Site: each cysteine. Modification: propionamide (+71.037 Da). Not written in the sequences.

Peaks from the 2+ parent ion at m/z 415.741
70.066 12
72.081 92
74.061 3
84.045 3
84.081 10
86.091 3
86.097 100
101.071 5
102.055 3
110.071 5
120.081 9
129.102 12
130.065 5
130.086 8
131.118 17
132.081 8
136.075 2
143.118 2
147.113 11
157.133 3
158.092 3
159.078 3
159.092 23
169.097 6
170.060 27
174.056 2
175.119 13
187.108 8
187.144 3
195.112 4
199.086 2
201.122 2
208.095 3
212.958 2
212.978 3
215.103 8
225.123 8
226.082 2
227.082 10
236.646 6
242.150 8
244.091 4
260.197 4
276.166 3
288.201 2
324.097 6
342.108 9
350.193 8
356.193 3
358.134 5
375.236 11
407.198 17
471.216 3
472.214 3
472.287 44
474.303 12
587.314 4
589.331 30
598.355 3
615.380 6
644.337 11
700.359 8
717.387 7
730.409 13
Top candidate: LQDVSLR
ID confidence: near certain, 99%
Chemical formula: C35H63N11O12
Explained intensity: 50%
Bonds covered: 6 of 6
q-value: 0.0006
From protein: Tubulin-specific chaperone E (TBCE, Q32KS0)
Location: 129-135
Marked peaks: 72.08 = immonium V | 84.05 = immonium Q-NH3 | 86.10 = immonium L/I | 101.07 = immonium Q | 158.09 = y1-NH3 | 169.10 = int VS-H2O | 175.12 = y1 | 187.11 = int VS | 201.12 = int SL | 215.10 = int DV | 225.12 = b2-NH3 | 242.15 = b2 | 244.09 = int QD | 288.20 = y2 | 350.19 = y6-H2O²⁺ | 375.24 = y3 | 474.30 = y4 | 589.33 = y5 | 700.36 = y6-NH3 | 717.39 = y6

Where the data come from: In terms of species, the sample is from Bos taurus. Recorded for this sample: strain: German Holstein; material: kidney cortex and medulla; medium: total mixed ration, 15% crude protein. Digestion of the proteins employed trypsin. Tandem mass spectra were obtained on Q Exactive HF.